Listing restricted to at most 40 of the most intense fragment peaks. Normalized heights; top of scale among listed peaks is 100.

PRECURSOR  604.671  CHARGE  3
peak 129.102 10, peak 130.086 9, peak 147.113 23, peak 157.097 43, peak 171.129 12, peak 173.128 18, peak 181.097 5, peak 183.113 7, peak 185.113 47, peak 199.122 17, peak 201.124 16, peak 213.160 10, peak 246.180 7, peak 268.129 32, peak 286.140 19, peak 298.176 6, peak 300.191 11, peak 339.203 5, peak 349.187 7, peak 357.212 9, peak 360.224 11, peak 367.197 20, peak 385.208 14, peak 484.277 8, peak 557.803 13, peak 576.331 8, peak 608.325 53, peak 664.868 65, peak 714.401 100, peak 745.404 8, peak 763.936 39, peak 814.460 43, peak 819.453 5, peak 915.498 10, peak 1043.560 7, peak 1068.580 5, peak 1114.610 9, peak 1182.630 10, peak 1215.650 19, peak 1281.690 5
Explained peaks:
* 147.113 = y1 +K
* 246.180 = y2 +V
* 360.224 = y3 +N
* 915.498 = y8
* 1043.560 = y9 +Q
* 557.803 = y10++ +A
* 1215.650 = y11 +T
* 608.325 = y11++
* 664.868 = y12++ +I
* 714.401 = y13++ +V
* 763.936 = y14++ +V
* 814.460 = y15++ +T
* 286.140 = b3 +SPT
* 385.208 = b4 +V
* 484.277 = b5 +V
* 129.102 = y1-H2O
* 130.086 = y1-NH3
* 268.129 = b3-H2O
* 367.197 = b4-H2O
* 157.097 = a2
* 357.212 = a4
* 173.128 = TV-CO internal
* 183.113 = TV-H2O internal
* 201.124 = TV internal
* 213.160 = VI internal
* 298.176 = PTV internal
* 300.191 = TVV internal
Suggested sequence: SPTVVITAQAVRNDNVK (confidence 99%)
Mods: none
Molecular formula: C77H134N24O26
Matched intensity: 81%
Backbone bonds with an ion: 11 of 16
Neutral mass: 1810.991 Da

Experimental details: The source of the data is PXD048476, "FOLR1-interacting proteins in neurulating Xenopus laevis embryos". Origin (species): Xenopus laevis. Digestion: trypsin. Which instrument? Q Exactive.